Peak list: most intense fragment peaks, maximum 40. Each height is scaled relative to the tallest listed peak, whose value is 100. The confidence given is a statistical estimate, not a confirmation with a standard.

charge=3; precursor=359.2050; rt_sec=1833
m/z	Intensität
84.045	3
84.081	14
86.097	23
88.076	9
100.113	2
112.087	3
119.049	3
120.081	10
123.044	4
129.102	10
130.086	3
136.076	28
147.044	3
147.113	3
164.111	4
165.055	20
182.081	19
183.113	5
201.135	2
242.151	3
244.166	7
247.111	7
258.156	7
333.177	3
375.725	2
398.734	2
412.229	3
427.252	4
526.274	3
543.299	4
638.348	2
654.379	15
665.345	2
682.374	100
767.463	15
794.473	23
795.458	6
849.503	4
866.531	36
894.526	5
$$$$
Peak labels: 682.37 b6, 866.53 a8, 136.08 immonium Y, 86.10 immonium L/I, 182.08 y1, 654.38 a6, 767.46 a7, 258.16 b2, 795.46 b7, 894.53 b8, 112.09 immonium R-NH3, 526.27 b5, 333.18 b6-NH3^2, 412.23 b4, 665.35 b6-NH3
Potential peptides:
1. RTPGNRIVY (99%)
Calculated monoisotopic mass: 1074.5934 Da; Share of listed intensity explained: 64%; Protein match: Large ribosomal subunit protein eL34 (RPL34, P49207); Order not shown by the fragments: R1-T2, P3-G4

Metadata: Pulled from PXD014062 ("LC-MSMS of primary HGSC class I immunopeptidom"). Sample: Homo sapiens. Recorded for this sample: material: ovarian tumor tissue; clinical group: high-grade serous ovarian carcinoma; extract: MHC class I immunoprecipitated peptides (W6/32). The peptides under study were measured in the absence of a protease digestion step. The mass spectrometer used for acquisition was Q Exactive HF.